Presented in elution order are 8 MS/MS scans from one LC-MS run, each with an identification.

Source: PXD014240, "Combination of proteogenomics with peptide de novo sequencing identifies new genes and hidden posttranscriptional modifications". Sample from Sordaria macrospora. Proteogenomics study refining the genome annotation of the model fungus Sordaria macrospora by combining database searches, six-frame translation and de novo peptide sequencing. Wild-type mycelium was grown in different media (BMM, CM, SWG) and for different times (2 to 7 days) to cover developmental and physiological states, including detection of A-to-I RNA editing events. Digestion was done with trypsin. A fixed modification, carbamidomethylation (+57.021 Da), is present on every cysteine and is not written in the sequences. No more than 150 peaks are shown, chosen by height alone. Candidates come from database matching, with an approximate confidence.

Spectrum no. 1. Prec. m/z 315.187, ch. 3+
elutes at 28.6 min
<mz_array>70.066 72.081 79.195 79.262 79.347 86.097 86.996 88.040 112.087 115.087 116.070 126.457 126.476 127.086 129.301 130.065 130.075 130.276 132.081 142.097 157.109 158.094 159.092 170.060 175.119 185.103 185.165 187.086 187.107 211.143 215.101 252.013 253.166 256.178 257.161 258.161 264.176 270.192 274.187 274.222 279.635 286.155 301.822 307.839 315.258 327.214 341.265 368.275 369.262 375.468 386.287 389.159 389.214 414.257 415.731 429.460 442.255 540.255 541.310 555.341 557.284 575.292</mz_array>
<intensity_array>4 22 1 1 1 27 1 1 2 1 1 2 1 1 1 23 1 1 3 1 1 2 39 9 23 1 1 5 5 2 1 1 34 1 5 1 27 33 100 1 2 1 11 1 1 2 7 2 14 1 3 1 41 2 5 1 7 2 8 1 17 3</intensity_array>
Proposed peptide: LRVWDVR
Certainty: 99%
Protein match: Coronin (SMACR_02227, A0A8S8ZN49) | Residues whose order the peaks leave open: none
Marked peaks: {"274.19": "y2", "389.21": "y3", "159.09": "W immonium", "253.17": "b2-NH3", "270.19": "b2", "86.10": "L/I immonium", "175.12": "y1", "72.08": "V immonium", "557.28": "y4-H2O", "369.26": "b3", "442.26": "int RVW", "341.27": "a3", "187.11": "int DV-CO", "415.73": "y6(2+)", "257.16": "y2-NH3", "575.29": "y4", "279.64": "y4-NH3(2+)", "112.09": "R-NH3 immonium", "158.09": "y1-NH3", "555.34": "b4", "256.18": "y2-H2O", "215.10": "int DV", "127.09": "b2-NH3(2+)", "286.16": "int VW", "258.16": "int VW-CO", "88.04": "D immonium", "157.11": "y1-H2O"}

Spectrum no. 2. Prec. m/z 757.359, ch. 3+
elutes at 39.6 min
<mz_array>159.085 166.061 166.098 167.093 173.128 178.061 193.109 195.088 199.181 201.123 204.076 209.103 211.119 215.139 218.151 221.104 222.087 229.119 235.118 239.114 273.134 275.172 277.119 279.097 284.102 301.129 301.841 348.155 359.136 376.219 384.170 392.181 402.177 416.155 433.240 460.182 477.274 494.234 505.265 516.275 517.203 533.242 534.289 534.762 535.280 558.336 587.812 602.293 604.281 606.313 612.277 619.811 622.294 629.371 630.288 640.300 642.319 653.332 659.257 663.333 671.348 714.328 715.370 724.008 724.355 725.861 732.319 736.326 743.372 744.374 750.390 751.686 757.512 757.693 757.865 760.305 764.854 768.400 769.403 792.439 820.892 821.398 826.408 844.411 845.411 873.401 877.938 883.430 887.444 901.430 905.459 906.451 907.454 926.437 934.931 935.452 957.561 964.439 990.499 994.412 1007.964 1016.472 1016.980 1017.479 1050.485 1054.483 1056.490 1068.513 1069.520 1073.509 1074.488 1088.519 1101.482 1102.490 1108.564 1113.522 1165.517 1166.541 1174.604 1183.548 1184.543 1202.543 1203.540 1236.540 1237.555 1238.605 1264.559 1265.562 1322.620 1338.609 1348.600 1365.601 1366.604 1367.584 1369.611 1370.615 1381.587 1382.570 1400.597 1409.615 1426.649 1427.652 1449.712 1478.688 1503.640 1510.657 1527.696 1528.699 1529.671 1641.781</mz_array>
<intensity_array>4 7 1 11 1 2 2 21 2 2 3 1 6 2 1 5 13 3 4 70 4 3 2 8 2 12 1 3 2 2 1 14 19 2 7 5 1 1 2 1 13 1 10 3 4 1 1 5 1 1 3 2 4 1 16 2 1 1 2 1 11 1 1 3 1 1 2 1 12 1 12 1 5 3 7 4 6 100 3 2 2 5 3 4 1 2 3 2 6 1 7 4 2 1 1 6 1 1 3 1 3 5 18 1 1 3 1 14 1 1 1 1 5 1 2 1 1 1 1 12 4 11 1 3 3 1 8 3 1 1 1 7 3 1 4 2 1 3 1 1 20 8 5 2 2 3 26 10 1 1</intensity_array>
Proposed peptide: THYDLITGWDYHPHTGTGAK
Certainty: 99%
Protein match: Orotidine 5'-phosphate decarboxylase (SMACR_07225, A0A8S8ZL45) | Residues whose order the peaks leave open: T1-H2, A19-K20
Marked peaks: {"768.40": "y8", "239.11": "b2", "1527.70": "y14", "1426.65": "y13", "402.18": "b3", "630.29": "b5", "1068.51": "y10", "392.18": "int YDL", "517.20": "b4", "1183.55": "y11", "743.37": "b6", "750.39": "y8-H2O", "301.13": "int HY", "671.35": "y7", "1202.54": "b10", "1528.70": "y14 M+1", "534.29": "y6", "1427.65": "y13 M+1", "279.10": "int YD", "433.24": "y5", "1365.60": "b11", "905.46": "y9", "211.12": "a2", "887.44": "y9-H2O", "460.18": "int TGWD", "602.29": "a5", "221.10": "b2-H2O", "1016.47": "y18(2+)", "235.12": "int HP", "1369.61": "y12", "844.41": "b7", "1184.54": "y11 M+1", "273.13": "int HY-CO", "612.28": "b5-H2O", "229.12": "int DL", "275.17": "y3", "1007.96": "y18-NH3(2+)", "1510.66": "y14-NH3", "769.40": "y8 M+1", "826.41": "b7-H2O", "1366.60": "b11 M+1", "534.76": "y10(2+)", "416.16": "int HYD", "1370.62": "y12 M+1", "505.27": "int YDLI", "359.14": "int GWD", "883.43": "b8-H2O", "820.89": "y15(2+)", "201.12": "y2-NH3", "376.22": "y4", "215.14": "int IT", "901.43": "b8", "1069.52": "y10 M+1", "744.37": "b6 M+1", "845.41": "b7 M+1", "1203.54": "b10 M+1", "384.17": "b3-H2O", "926.44": "y17-NH3(2+)", "516.28": "y6-H2O", "1409.62": "y13-NH3", "494.23": "int PHTGT", "653.33": "y7-H2O", "218.15": "y2", "751.69": "precursor-NH3(3+)"}

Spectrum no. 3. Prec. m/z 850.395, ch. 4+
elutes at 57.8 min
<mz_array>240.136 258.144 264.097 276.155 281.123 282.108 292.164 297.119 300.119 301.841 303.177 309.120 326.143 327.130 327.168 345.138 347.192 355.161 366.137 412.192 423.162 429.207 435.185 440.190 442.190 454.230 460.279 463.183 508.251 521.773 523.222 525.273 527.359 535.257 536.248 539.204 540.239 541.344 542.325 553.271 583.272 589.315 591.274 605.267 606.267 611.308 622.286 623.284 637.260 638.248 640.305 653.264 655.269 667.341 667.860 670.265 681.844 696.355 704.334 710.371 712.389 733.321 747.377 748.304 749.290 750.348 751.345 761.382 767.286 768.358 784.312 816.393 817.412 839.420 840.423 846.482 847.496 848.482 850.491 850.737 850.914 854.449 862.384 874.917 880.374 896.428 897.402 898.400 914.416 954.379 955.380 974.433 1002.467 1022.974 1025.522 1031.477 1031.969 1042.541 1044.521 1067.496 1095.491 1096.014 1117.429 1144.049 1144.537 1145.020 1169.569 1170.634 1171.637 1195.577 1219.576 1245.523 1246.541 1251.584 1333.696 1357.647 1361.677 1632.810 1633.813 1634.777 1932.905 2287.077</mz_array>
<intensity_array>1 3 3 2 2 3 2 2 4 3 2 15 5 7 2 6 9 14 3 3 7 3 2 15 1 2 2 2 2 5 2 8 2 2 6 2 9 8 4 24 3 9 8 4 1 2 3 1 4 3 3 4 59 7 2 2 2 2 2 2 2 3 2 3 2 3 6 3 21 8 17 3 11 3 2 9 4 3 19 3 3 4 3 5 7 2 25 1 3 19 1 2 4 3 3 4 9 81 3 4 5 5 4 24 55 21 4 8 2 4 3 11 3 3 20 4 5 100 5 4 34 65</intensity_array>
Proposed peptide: [Acetyl]-STNPNNNISQPGAEGQDPSDYKPQLDEIAEK
Certainty: 90%
Protein match: Uncharacterized protein (SMACR_02627, A0A8S9A701) | Residues whose order the peaks leave open: S1-N3, S9-Q10, G12-A13, G15-Q16, P18-D20, P23-Q24, E30-K31
Marked peaks: {"1632.81": "y14", "1042.54": "y9", "2287.08": "y21", "1932.91": "y17", "897.40": "b8", "1144.05": "y21(2+)", "553.27": "int PNNNI", "767.29": "b7-NH3", "1333.70": "y11", "784.31": "b7", "440.19": "int NPNN", "355.16": "int PGAE", "817.41": "y7", "589.32": "y5", "540.24": "int PGAEGQ", "347.19": "y3", "591.27": "int PSDYK", "1170.63": "y10", "880.37": "b8-NH3", "667.34": "y11(2+)", "327.13": "b3-H2O", "345.14": "b3", "1633.81": "y14 M+1", "326.14": "int NPN", "521.77": "y9(2+)", "1095.49": "y20(2+)", "1031.48": "y18(2+)", "300.12": "int DPS", "583.27": "y15(3+)", "1025.52": "y9-NH3", "258.14": "y2-H2O", "640.31": "int PNNNIS", "429.21": "int NNIS", "282.11": "int DPS-H2O", "1251.58": "y23(2+)", "1022.97": "y18-NH3(2+)", "696.36": "int PQLDEI", "292.16": "int YK", "704.33": "y6", "463.18": "int PSDY", "1171.64": "y10 M+1", "670.27": "b6", "454.23": "int PQLD", "460.28": "y4", "276.16": "y2", "539.20": "b5-NH3", "442.19": "b4", "898.40": "b8 M+1"}

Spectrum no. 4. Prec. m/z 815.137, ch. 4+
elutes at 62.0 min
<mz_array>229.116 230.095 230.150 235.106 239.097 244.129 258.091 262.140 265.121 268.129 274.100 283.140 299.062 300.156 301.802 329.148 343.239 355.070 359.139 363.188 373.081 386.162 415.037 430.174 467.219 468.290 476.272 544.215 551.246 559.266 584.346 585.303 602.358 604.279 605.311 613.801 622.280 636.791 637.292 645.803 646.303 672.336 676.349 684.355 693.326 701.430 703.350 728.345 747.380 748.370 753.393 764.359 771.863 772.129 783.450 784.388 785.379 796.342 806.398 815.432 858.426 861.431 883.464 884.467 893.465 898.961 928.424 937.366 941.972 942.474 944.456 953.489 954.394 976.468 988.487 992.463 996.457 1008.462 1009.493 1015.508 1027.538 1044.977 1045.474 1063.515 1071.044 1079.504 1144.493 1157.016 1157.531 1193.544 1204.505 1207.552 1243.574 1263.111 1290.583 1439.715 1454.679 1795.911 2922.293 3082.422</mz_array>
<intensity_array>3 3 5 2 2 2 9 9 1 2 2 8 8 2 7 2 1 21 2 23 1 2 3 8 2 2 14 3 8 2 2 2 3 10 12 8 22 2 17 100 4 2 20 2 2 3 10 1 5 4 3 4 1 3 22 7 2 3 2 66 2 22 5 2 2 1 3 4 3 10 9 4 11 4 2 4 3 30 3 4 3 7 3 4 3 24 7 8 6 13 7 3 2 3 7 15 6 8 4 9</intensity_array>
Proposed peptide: SSPCTSIIVSHDSGFLDNVCQHIVHYER
Certainty: 90%
Protein match: Elongation factor 3 (SMACR_03040, A0A8S8ZNZ7) | Residues whose order the peaks leave open: S1-I7, I8-V9, S10-H11, D12-L16, N18-Q21, H22-I23, Y26-R28
Marked peaks: {"703.35": "y5", "604.28": "y4", "1157.02": "y19(2+)", "1144.49": "b21-NH3(2+)", "1044.98": "y17(2+)", "1454.68": "y11", "1063.52": "y8-H2O", "953.49": "y7", "1263.11": "y21(2+)", "1045.47": "y17(2+) M+1", "467.22": "y3", "785.38": "y12(2+)", "244.13": "a3"}

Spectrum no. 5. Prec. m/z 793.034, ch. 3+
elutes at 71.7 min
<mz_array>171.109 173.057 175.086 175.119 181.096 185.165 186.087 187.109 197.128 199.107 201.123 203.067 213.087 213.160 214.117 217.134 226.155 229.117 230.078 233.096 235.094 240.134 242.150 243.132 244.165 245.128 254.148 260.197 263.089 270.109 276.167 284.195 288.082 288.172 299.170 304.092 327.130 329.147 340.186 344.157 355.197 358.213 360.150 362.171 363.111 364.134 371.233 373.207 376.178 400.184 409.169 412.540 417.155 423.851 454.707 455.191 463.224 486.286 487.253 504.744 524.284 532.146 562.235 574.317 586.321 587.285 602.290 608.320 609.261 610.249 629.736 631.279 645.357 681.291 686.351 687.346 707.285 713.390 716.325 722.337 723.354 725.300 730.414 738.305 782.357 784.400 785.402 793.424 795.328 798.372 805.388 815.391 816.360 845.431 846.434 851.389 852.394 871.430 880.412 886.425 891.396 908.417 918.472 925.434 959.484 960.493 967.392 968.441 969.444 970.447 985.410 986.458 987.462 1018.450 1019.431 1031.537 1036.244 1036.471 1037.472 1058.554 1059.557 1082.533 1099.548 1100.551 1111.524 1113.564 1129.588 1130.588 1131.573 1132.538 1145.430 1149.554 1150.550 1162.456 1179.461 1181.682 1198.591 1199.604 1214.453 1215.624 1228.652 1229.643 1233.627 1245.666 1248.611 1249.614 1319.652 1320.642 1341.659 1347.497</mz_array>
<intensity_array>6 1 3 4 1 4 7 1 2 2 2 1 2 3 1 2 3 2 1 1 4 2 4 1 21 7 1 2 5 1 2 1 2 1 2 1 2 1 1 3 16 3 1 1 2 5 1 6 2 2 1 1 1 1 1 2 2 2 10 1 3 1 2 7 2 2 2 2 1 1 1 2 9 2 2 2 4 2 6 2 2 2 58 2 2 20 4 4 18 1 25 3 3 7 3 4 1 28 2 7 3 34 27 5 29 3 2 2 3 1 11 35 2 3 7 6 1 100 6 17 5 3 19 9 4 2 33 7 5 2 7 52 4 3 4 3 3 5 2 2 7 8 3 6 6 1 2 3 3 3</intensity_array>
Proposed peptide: MMTPTYGPDGQVLDSPYTFTR
Certainty: 99%
Protein match: Glycoside hydrolase family 125 protein (SMACR_07631, A0A8S8ZT88) | Residues whose order the peaks leave open: P4-T5, G7-V12, T18-F19
Marked peaks: {"986.46": "y8", "871.43": "y7", "784.40": "y6", "1099.55": "y9", "1100.55": "y9 M+1", "364.13": "b3", "263.09": "b2", "785.40": "y6 M+1", "707.29": "b6-H2O", "175.12": "y1", "235.09": "a2", "969.44": "y8-NH3", "524.28": "y4", "1162.46": "b11-NH3", "687.35": "y5", "400.18": "int DGQV", "968.44": "y8-H2O", "987.46": "y8 M+1", "725.30": "b6", "327.13": "int GPDG", "276.17": "y2", "562.24": "b5", "270.11": "int GPD", "362.17": "int PTY", "970.45": "y8-NH3 M+1"}
Likely interfering peptide: NAIEHDDIQIVAVNDPFIEPK, 3+, precursor 793.07. Ions: b2 186.09, y2 244.17, b3 299.17, y3 373.21, y6 730.41, b7 795.33, b8 908.42, y8 959.48, b9 1036.47, y9 1058.55, y10 1129.59, b10 1149.55, y11 1228.65, b12 1319.65

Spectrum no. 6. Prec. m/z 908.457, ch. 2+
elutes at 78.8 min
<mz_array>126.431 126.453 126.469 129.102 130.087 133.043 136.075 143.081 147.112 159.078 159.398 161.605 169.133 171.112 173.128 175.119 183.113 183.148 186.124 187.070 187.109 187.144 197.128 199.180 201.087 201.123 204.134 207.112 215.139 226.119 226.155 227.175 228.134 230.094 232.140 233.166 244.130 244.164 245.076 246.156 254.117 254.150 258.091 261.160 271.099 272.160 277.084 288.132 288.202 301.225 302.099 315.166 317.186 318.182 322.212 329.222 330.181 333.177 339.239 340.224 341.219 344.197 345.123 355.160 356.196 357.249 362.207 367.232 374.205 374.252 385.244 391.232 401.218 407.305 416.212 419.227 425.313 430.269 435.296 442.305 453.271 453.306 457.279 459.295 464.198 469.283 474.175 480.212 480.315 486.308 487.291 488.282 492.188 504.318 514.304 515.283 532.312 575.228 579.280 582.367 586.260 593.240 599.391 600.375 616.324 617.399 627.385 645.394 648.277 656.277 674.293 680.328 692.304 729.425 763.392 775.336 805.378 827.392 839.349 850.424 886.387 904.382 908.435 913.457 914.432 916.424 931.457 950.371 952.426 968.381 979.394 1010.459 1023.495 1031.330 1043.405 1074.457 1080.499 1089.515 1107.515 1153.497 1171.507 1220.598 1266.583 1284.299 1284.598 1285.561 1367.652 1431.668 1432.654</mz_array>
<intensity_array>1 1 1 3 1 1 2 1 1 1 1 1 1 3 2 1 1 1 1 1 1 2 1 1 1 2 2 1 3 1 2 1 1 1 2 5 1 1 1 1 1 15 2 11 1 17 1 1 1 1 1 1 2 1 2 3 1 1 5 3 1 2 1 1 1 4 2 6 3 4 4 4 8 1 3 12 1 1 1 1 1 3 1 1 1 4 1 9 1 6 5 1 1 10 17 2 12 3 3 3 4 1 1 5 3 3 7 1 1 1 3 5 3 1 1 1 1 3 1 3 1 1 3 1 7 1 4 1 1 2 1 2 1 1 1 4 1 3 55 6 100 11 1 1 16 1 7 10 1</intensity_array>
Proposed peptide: IGTLFLPCSFTVM[Oxidation]EGK
Certainty: 99%
Protein match: DNA damage-inducible protein 1 (SMACR_01698, A0A8S8ZYK0) | Residues whose order the peaks leave open: I1-G2
Marked peaks: {"1171.51": "y10", "1107.52": "y10-CH4SO", "514.30": "b5-H2O", "272.16": "b3", "1284.60": "y11", "254.15": "b3-H2O", "419.23": "int GTLF", "532.31": "b5", "261.16": "int LF", "1220.60": "y11-CH4SO", "504.32": "a5", "1431.67": "y12", "480.21": "y4", "627.39": "b6-H2O", "914.43": "y8", "367.23": "b4-H2O", "1153.50": "y10-H2O", "233.17": "int LF-CO", "680.33": "y6", "385.24": "b4", "357.25": "a4", "1074.46": "y9", "586.26": "y10(2+)", "827.39": "y7", "579.28": "y5", "692.30": "int PCSFTV", "129.10": "y1-H2O", "416.21": "y4-CH4SO", "850.42": "y8-CH4SO", "171.11": "b2", "215.14": "int TL", "617.40": "a6", "515.28": "y5-CH4SO", "258.09": "int PC", "362.21": "int TLF", "173.13": "int TV-CO", "204.13": "y2", "1010.46": "y9-CH4SO", "201.12": "int TV", "187.14": "int TL-CO", "344.20": "int TLF-H2O", "593.24": "int PCSFT", "763.39": "y7-CH4SO", "333.18": "y3", "345.12": "int PCS", "244.16": "a3", "1266.58": "y11-H2O", "645.39": "b6", "492.19": "int PCSF", "315.17": "y3-H2O", "147.11": "y1", "159.08": "int GT", "197.13": "int TL-H2O", "130.09": "y1-NH3", "277.08": "int M[Oxidation]E", "230.09": "int PC-CO", "187.07": "int EG", "187.11": "y2-NH3", "133.04": "C(cam) immonium", "183.11": "int TV-H2O", "186.12": "y2-H2O"}

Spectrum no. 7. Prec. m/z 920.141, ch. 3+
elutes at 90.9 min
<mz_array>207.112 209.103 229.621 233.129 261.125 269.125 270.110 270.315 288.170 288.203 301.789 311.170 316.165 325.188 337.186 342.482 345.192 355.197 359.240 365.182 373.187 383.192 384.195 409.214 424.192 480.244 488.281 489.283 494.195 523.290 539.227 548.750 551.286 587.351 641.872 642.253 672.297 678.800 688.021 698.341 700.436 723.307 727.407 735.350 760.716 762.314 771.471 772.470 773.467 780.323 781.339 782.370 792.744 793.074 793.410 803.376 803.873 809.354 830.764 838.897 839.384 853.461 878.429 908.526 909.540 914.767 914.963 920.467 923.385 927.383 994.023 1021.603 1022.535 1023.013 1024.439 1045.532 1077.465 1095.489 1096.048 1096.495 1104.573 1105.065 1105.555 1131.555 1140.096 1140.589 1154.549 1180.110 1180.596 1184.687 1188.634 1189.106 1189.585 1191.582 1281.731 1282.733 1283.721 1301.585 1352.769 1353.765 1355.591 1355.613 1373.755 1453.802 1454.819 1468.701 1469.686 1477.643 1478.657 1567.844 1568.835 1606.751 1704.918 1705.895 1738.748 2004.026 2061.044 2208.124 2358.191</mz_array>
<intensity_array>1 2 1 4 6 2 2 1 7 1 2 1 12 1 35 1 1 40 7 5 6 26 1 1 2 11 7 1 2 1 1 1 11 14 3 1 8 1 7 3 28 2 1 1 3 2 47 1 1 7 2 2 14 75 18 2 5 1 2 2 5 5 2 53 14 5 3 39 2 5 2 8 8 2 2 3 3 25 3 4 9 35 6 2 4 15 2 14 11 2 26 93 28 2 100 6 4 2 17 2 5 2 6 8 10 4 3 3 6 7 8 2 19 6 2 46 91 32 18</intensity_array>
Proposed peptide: [Gln->pyro-Glu]-QGTIPAFGPSDHNTAPYLHAIVEALR
Certainty: 99%
Protein match: Lincomycin-condensing protein lmbA (SMACR_04456, A0A8S8ZUP2) | Residues whose order the peaks leave open: Q1-T3, P9-D11, L25-R26
Marked peaks: {"1281.73": "y11", "2061.04": "y19", "908.53": "y8", "771.47": "y7", "2004.03": "y18", "355.20": "a4", "2208.12": "y20", "700.44": "y6", "383.19": "b4", "1704.92": "y15", "2358.19": "y22-H2O", "1352.77": "y12", "1180.11": "y22-NH3(2+)", "587.35": "y5", "316.17": "int PAF", "551.29": "b6", "480.24": "b5", "1104.57": "y20(2+)", "1021.60": "y9", "1022.54": "y19-NH3(2+)", "1568.84": "y14 M+1", "1453.80": "y13", "359.24": "y3", "488.28": "y4", "1567.84": "y14", "1282.73": "y11 M+1", "373.19": "int PAFG", "261.13": "int PY", "365.18": "b4-H2O", "233.13": "int PY-CO", "1140.10": "y21(2+)", "1477.64": "b15", "698.34": "b7", "1096.05": "y20-NH3(2+)", "270.11": "b3", "1131.56": "y21-NH3(2+)", "1353.77": "y12 M+1", "209.10": "int HA", "1191.58": "b23-H2O(2+)", "424.19": "int HNTA", "1184.69": "y10", "994.02": "y18-NH3(2+)", "523.29": "a6", "727.41": "y13(2+)", "288.20": "y2", "489.28": "y4 M+1", "772.47": "y7 M+1", "384.20": "b4 M+1"}

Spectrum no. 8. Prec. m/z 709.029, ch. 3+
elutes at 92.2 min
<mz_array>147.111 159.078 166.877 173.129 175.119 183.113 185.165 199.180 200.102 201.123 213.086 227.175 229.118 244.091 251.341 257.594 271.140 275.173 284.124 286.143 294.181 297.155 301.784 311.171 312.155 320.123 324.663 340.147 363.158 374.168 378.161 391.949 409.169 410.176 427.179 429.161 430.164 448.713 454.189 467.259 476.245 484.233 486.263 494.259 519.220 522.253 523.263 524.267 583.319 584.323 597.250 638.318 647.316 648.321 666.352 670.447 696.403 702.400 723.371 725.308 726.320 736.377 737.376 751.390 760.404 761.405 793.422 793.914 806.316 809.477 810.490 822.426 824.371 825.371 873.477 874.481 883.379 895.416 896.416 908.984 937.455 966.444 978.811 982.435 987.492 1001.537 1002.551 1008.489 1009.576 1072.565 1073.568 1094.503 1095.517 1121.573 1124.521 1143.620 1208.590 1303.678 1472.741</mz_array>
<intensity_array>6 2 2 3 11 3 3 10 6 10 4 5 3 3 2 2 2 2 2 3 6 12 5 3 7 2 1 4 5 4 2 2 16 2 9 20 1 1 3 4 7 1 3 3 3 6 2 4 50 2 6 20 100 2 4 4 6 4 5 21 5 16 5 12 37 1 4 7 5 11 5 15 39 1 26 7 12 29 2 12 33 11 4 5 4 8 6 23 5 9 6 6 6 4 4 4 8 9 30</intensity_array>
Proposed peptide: SAPDTDPAQVAAQIIPM[Oxidation]LDR
Certainty: 90%
Protein match: ATP-dependent (S)-NAD(P)H-hydrate dehydratase (SMACR_05960, A0A8S8ZX70) | Residues whose order the peaks leave open: S1-A2, P3-Q9, P16-D19
Marked peaks: {"647.32": "y5", "583.32": "y5-CH4SO", "760.40": "y6", "873.48": "y7", "429.16": "int PDTD", "883.38": "b9", "297.16": "int PAQ", "175.12": "y1", "1072.57": "y9", "1001.54": "y8", "874.48": "y7 M+1", "1073.57": "y9 M+1", "696.40": "y6-CH4SO", "597.25": "int PDTDPA", "982.44": "b10", "1143.62": "y10", "1124.52": "b12", "467.26": "int PAQVA", "486.26": "y4-CH4SO", "454.19": "b5-H2O", "271.14": "int AAQ", "159.08": "b2", "284.12": "int APD", "584.32": "y5-CH4SO M+1", "648.32": "y5 M+1", "430.16": "int PDTD M+1", "761.41": "y6 M+1"}